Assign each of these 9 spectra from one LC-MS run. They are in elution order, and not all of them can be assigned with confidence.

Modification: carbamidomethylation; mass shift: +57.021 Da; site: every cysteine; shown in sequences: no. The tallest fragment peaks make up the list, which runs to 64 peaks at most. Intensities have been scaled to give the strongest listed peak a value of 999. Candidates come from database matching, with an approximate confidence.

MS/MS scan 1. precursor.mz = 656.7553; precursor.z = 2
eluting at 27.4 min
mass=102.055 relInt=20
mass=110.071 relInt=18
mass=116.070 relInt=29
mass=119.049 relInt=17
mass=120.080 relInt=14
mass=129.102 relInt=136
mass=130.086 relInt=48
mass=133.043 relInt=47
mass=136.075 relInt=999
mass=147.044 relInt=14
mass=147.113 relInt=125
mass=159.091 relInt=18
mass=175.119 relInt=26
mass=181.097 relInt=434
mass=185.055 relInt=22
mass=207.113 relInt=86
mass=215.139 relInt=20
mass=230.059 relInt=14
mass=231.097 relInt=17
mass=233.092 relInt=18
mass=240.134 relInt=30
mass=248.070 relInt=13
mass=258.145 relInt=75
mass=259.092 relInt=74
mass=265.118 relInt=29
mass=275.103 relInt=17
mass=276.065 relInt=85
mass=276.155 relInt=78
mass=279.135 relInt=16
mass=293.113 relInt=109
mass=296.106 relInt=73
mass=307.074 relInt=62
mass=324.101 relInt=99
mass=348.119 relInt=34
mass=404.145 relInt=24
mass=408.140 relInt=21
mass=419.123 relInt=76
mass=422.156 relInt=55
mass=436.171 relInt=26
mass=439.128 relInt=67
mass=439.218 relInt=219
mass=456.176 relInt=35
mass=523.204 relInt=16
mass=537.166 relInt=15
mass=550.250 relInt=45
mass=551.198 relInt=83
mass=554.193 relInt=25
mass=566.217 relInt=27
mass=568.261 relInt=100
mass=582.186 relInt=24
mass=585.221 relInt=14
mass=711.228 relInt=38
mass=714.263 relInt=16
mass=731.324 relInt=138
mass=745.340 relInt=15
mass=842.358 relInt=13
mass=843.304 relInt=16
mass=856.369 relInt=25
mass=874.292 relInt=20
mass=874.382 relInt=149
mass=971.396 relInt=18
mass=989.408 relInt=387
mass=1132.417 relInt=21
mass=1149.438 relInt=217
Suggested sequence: YCDE(+14.02)YEYEK
Confidence: 90%
Other candidates: none in contention
PTMs: methylation on E4
Chemical formula: C58H77N11O22S
Intensity explained: 79%
Measured neutral mass: 1311.496 Da
Ions assigned: imm E = 102.055 | y1-H2O = 129.102 | y1-NH3 = 130.086 | imm C(cam) = 133.043 | imm Y = 136.075 | y1 = 147.113 | int(DE(+14.02)-CO) = 231.097 | int(CD-CO) = 248.070 | y2-H2O = 258.145 | int(DE(+14.02)) = 259.092 | int(YE-CO) = 265.118 | int(YE-H2O) = 275.103 | int(CD) = 276.065 | y2 = 276.155 | int(YE) = 293.113 | a2 = 296.106 | b2 = 324.101 | int(DE(+14.02)Y-H2O) = 404.145 | int(CDE(+14.02)) = 419.123 | int(DE(+14.02)Y) = 422.156 | int(E(+14.02)YE) = 436.171 | b3 = 439.128 | y3 = 439.218 | int(YEY) = 456.176 | y4-H2O = 550.250 | int(DE(+14.02)YE) = 551.198 | a4 = 554.193 | y8-H2O++ = 566.217 | y4 = 568.261 | b4 = 582.186 | int(YEYE) = 585.221 | y5 = 731.324 | y6-H2O = 856.369 | b6 = 874.292 | y6 = 874.382 | y7-H2O = 971.396 | y7 = 989.408 | y8-NH3 = 1132.417 | y8 = 1149.438

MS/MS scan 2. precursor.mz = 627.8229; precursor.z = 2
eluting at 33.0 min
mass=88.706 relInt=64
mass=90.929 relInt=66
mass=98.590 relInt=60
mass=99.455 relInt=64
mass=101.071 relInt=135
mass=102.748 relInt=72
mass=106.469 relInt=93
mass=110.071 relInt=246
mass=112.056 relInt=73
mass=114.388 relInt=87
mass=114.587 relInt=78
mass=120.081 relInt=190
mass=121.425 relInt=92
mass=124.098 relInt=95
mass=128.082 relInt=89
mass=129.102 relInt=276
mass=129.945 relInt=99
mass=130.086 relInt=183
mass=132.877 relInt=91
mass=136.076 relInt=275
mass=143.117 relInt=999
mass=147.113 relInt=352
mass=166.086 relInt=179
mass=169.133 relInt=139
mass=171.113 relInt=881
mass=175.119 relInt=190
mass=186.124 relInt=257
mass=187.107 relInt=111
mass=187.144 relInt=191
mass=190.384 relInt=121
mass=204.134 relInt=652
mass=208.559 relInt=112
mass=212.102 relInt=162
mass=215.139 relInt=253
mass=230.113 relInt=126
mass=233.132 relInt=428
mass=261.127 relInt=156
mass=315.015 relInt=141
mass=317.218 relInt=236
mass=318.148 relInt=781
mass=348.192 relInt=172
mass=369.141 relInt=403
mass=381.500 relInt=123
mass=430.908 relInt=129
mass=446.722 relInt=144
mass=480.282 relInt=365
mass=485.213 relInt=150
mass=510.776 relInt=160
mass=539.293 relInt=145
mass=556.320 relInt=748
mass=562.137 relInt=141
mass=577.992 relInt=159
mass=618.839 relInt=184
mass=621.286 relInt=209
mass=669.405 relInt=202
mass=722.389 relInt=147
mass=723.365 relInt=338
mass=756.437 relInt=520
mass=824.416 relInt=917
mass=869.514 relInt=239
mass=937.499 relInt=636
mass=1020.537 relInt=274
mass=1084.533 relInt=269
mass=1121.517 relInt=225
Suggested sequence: AVM(+15.99)LTN(+0.98)QYLGK
Confidence: 60%
Other candidates: AVM(+15.99)LTNQ(+0.98)YLGK 40%
These differ only in where the modification sits.
Measured neutral mass: 1253.631 Da
Ions assigned for the leading candidate: imm Q = 101.071 | y1-H2O = 129.102 | y1-NH3 = 130.086 | imm Y = 136.076 | a2 = 143.117 | y1 = 147.113 | b2 = 171.113 | y2-H2O = 186.124 | y2-NH3 = 187.107 | int(LT-CO) = 187.144 | y2 = 204.134 | int(LT) = 215.139 | int(M(+15.99)L-CO) = 233.132 | int(M(+15.99)L) = 261.127 | y3 = 317.218 | b3 = 318.148 | y4 = 480.282 | y6 = 723.365 | y7 = 824.416 | y8 = 937.499 | y9-CH4SO = 1020.537 | y9 = 1084.533

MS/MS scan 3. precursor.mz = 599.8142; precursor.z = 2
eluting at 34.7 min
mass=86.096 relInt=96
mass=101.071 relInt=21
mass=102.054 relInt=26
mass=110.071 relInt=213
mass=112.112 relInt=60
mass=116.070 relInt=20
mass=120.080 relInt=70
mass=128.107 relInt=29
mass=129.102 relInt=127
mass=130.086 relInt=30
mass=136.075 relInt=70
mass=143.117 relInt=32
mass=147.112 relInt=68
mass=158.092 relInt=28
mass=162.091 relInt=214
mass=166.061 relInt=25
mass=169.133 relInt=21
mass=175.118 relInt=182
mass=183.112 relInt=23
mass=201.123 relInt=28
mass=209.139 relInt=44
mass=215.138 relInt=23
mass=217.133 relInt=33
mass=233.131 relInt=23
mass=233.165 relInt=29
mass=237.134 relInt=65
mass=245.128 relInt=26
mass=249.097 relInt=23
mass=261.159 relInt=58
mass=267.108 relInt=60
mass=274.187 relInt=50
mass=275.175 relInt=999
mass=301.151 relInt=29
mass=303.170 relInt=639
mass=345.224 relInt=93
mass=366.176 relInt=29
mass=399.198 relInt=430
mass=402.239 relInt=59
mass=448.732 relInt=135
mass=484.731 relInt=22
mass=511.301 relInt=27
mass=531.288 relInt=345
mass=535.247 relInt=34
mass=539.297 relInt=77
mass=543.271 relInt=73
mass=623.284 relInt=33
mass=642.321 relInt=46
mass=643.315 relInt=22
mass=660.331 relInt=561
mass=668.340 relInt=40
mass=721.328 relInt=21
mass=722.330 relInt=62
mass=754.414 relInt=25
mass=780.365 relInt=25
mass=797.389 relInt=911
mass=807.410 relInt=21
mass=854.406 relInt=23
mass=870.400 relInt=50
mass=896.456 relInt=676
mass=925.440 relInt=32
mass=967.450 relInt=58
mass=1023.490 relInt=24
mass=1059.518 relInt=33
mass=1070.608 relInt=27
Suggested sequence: (+26.02)-LYVHEGEAVR
Confidence: 80%
Other candidates: none in contention
Measured neutral mass: 1197.614 Da
Ions assigned: imm L/I = 86.096 | imm E = 102.054 | imm H = 110.071 | a1 = 112.112 | imm Y = 136.075 | y1-NH3 = 158.092 | y1 = 175.118 | int(VH-CO) = 209.139 | int(VH) = 237.134 | int(HE-H2O) = 249.097 | int(HE) = 267.108 | y2 = 274.187 | a2 = 275.175 | b2 = 303.170 | y3 = 345.224 | int(VHE) = 366.176 | y7++ = 399.198 | b3 = 402.239 | y8++ = 448.732 | a4 = 511.301 | y5 = 531.288 | b4 = 539.297 | y6-H2O = 642.321 | y6 = 660.331 | b5 = 668.340 | y7-NH3 = 780.365 | y7 = 797.389 | b7 = 854.406 | y8 = 896.456 | b8 = 925.440 | y9 = 1059.518

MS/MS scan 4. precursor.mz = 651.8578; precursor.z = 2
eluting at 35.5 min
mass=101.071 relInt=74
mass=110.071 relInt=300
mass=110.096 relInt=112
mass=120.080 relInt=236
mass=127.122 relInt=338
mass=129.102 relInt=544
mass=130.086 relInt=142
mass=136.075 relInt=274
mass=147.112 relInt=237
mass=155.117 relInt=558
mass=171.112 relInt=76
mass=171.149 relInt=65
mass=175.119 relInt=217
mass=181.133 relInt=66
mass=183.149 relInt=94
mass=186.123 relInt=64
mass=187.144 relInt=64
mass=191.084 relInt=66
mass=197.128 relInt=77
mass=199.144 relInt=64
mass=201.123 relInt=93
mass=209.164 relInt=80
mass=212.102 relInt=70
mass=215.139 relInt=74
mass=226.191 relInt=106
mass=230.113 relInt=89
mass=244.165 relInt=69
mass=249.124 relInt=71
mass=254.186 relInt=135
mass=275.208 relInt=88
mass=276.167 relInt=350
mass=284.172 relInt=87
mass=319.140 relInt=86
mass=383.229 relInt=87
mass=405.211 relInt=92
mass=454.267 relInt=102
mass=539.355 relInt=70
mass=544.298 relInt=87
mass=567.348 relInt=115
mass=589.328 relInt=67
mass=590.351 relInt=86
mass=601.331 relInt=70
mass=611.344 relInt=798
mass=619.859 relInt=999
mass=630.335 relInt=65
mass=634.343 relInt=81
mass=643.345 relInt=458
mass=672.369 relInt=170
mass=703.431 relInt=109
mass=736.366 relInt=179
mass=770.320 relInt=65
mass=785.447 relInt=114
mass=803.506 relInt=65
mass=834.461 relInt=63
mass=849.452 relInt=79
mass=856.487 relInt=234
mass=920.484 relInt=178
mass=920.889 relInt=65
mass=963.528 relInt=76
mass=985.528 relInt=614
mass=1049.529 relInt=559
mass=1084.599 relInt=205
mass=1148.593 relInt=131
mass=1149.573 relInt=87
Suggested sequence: (+26.02)-KVEAIM(+15.99)AIETR
Confidence: 85%
Other candidates: none in contention
PTMs: an acetaldehyde adduct on the N-terminus and oxidation on M6
Intensity explained: 55%
Measured neutral mass: 1301.701 Da
Ions assigned: a1 = 127.122 | b1 = 155.117 | y1 = 175.119 | a2 = 226.191 | b2 = 254.186 | y2 = 276.167 | b3 = 383.229 | y3 = 405.211 | b4 = 454.267 | a5 = 539.355 | b5 = 567.348 | y5 = 589.328 | precursor-CH4SO++ = 619.859 | precursor-NH3++ = 643.345 | y6-CH4SO = 672.369 | y6 = 736.366 | y7-CH4SO = 785.447 | y7 = 849.452 | y8-CH4SO = 856.487 | y8 = 920.484 | y9-CH4SO = 985.528 | y9 = 1049.529 | y10-CH4SO = 1084.599 | y10 = 1148.593

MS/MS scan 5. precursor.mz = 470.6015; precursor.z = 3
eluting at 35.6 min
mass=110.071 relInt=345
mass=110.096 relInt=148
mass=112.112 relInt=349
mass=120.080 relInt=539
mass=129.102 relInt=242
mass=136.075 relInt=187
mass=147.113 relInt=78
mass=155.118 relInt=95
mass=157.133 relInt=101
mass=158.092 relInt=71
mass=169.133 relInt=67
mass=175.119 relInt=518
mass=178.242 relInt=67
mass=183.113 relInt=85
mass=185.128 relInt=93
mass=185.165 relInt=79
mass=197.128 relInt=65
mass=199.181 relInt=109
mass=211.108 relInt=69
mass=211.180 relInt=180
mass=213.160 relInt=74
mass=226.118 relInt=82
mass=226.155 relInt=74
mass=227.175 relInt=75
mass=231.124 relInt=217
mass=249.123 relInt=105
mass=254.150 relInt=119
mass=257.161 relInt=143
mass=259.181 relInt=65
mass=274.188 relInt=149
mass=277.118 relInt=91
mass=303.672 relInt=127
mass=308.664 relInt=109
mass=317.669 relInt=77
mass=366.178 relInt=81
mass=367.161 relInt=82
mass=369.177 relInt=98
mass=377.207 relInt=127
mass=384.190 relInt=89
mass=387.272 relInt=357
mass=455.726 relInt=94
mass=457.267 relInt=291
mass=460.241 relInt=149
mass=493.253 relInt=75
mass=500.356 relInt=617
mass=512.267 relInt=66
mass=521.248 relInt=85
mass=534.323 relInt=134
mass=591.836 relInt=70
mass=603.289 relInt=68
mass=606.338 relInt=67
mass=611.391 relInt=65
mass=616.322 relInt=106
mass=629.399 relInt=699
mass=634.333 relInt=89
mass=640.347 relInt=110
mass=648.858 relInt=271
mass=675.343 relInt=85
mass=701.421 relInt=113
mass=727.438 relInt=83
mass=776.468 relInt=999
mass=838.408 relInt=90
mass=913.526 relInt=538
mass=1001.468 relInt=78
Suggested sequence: (+26.02)-INDKHFEIIVR
Confidence: 50%
Other candidates: none in contention
Measured neutral mass: 1408.783 Da
Ions assigned: imm H = 110.071 | a1 = 112.112 | imm F = 120.080 | y1-NH3 = 158.092 | y1 = 175.119 | int(IV-CO) = 185.165 | int(II-CO) = 199.181 | int(IV) = 213.160 | a2 = 226.155 | int(II) = 227.175 | int(FE-CO) = 249.123 | b2 = 254.150 | y2-NH3 = 257.161 | y2 = 274.188 | int(FE) = 277.118 | b5-H2O++ = 308.664 | b5++ = 317.669 | b3 = 369.177 | y3 = 387.272 | b7++ = 455.726 | y7++ = 457.267 | y4 = 500.356 | b8++ = 512.267 | a5 = 606.338 | y5-H2O = 611.391 | b5-H2O = 616.322 | y5 = 629.399 | b5 = 634.333 | y6 = 776.468 | y7 = 913.526

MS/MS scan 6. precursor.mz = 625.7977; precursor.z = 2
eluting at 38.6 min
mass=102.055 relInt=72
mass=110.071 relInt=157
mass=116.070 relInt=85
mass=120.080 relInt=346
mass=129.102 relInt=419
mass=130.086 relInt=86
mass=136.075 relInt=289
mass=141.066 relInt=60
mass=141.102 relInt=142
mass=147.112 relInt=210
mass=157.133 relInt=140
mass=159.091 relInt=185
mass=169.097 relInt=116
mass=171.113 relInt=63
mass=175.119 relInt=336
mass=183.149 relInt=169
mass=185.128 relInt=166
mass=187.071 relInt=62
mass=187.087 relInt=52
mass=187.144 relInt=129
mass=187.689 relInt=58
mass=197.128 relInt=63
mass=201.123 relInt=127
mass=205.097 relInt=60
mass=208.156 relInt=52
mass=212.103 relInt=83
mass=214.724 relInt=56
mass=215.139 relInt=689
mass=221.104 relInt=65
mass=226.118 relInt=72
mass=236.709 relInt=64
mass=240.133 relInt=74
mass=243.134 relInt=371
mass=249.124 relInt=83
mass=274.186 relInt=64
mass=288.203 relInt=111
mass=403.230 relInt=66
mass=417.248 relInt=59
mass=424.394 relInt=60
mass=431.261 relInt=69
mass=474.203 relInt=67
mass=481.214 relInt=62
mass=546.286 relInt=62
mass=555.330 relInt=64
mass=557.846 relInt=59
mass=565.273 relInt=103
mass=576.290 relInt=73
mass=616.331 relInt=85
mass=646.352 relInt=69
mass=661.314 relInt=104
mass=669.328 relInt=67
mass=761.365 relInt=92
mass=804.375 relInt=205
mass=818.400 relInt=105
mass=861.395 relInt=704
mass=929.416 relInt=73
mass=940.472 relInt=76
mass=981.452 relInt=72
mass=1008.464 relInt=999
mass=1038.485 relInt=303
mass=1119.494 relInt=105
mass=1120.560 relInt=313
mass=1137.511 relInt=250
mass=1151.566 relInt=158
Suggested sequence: IEFGEEDE(+14.02)LR
Confidence: 40%
Other candidates: IEFGE(+14.02)EDELR 40%; IEFGEED(+14.02)ELR 5%
These differ only in where the modification sits.
Measured neutral mass: 1249.581 Da
Ions assigned for the leading candidate: imm E = 102.055 | imm F = 120.080 | y1 = 175.119 | int(GE) = 187.071 | int(FG) = 205.097 | a2 = 215.139 | b2 = 243.134 | y2 = 288.203 | y3 = 431.261 | y4 = 546.286 | y6 = 804.375 | y7 = 861.395 | y8 = 1008.464 | y9-H2O = 1119.494 | y9 = 1137.511

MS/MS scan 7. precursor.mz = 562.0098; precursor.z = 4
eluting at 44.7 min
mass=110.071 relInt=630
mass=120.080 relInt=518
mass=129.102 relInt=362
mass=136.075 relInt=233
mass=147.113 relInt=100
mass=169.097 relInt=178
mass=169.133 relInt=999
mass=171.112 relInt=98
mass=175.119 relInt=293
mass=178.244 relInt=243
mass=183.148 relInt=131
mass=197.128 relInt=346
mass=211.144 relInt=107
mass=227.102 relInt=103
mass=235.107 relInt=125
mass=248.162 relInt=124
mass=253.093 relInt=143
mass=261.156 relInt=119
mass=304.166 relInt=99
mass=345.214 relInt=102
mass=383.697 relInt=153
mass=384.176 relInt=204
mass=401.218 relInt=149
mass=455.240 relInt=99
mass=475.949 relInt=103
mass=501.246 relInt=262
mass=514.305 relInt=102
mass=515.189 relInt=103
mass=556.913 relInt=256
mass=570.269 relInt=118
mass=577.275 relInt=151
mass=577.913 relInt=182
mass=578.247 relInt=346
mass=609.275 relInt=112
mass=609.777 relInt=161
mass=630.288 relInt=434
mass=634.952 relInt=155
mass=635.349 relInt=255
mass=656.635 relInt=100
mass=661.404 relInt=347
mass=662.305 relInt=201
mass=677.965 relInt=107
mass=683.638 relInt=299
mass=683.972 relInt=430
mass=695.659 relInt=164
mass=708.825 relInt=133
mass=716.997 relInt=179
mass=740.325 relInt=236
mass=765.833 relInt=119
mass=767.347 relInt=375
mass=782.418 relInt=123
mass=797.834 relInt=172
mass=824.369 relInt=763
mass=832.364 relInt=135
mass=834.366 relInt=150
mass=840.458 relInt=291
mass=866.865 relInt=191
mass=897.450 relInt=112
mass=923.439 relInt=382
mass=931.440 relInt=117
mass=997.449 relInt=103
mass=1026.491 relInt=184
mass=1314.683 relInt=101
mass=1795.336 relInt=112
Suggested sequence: PVFGLHDFDFM(+15.99)VGHEYYR
Confidence: 99%
Other candidates: none in contention
PTMs: oxidation on M11
Chemical formula: C106H141N25O28S
Intensity explained: 61%
Measured neutral mass: 2244.010 Da
Ions assigned: imm H = 110.071 | imm F = 120.080 | imm Y = 136.075 | a2 = 169.133 | int(GL) = 171.112 | y1 = 175.119 | b2 = 197.128 | int(HD) = 253.093 | int(VFG) = 304.166 | b7++ = 383.697 | y5++ = 384.176 | b4 = 401.218 | int(FGLH) = 455.240 | y3 = 501.246 | b5 = 514.305 | int(HDFD) = 515.189 | y9-CH4SO++ = 577.275 | y13+++ = 577.913 | y13+++ 13C = 578.247 | y9++ = 609.275 | y9++ 13C = 609.777 | y4 = 630.288 | y16+++ = 683.638 | y16+++ 13C = 683.972 | y11++ = 740.325 | y12-CH4SO++ = 765.833 | y5 = 767.347 | y12++ = 797.834 | y6 = 824.369 | y7 = 923.439

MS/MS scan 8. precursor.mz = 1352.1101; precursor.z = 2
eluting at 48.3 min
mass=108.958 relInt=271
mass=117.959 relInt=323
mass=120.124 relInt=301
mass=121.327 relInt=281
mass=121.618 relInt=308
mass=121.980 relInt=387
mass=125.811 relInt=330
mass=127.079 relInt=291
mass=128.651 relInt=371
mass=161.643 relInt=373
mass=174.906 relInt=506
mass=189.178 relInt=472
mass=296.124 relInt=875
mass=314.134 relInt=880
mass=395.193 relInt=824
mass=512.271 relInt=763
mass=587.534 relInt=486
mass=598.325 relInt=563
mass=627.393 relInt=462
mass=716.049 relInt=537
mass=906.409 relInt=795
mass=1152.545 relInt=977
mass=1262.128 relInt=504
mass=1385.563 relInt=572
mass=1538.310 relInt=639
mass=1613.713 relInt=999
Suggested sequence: DPTVVSPGSSYSSATDFVNW(+15.99)EATNR
Confidence: 35%
Other candidates: none in contention
Measured neutral mass: 2702.206 Da
Ions assigned: b3-H2O = 296.124 | b3 = 314.134 | b4-H2O = 395.193 | b5 = 512.271 | y7 = 906.409 | y9 = 1152.545 | y14 = 1613.713

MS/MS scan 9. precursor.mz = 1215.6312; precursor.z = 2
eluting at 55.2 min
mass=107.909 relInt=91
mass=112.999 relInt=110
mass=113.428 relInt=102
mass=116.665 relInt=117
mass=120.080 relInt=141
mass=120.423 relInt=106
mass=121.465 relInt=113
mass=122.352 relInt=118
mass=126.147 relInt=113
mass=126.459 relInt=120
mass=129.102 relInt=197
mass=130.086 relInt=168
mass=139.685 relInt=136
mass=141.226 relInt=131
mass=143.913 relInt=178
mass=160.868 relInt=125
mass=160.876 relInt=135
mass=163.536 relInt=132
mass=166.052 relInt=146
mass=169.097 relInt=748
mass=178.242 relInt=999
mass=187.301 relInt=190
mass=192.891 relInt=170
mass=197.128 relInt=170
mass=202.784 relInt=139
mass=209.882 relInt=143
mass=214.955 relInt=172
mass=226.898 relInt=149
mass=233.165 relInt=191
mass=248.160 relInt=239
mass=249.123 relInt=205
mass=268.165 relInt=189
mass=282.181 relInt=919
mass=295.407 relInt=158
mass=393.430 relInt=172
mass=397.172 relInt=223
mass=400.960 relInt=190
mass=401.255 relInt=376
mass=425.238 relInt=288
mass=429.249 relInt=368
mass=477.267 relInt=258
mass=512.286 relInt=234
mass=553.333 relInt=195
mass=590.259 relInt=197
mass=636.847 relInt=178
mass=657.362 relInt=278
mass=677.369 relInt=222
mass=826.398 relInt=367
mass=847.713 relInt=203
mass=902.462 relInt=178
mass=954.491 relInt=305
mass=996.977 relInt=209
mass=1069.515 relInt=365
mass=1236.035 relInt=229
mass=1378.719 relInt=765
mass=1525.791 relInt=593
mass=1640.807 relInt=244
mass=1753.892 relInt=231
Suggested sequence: FTPALFIDFPLVDKYAN(+0.98)GATTK
Confidence: 85%
Other candidates: none in contention
PTMs: deamidation on N17
Chemical formula: C116H172N24O33
Intensity explained: 47%
Measured neutral mass: 2429.248 Da
Ions assigned: imm F = 120.080 | y1-H2O = 129.102 | y1-NH3 = 130.086 | y2 = 248.160 | b2 = 249.123 | int(PAL) = 282.181 | int(PLVD) = 425.238 | int(PALF) = 429.249 | y5 = 477.267 | b5-H2O = 512.286 | int(PLVDK) = 553.333 | int(PALFID) = 657.362 | b6 = 677.369 | y8 = 826.398 | y9 = 954.491 | y10 = 1069.515 | y13 = 1378.719 | y14 = 1525.791 | y15 = 1640.807 | y16 = 1753.892

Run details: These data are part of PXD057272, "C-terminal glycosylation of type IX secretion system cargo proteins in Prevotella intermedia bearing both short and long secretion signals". Sample source (organism): Prevotella intermedia ATCC 25611 = DSM 20706. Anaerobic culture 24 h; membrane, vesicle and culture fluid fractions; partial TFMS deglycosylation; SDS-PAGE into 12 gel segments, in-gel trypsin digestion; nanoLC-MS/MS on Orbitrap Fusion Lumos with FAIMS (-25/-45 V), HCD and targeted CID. Sample details: strain: ATCC 25611; medium: brain-heart infusion and tryptic soy broth with hemin, vitamin K and cysteine; time: 24 h growth. Digestion enzyme: trypsin. Note that the instrument was Orbitrap Fusion Lumos.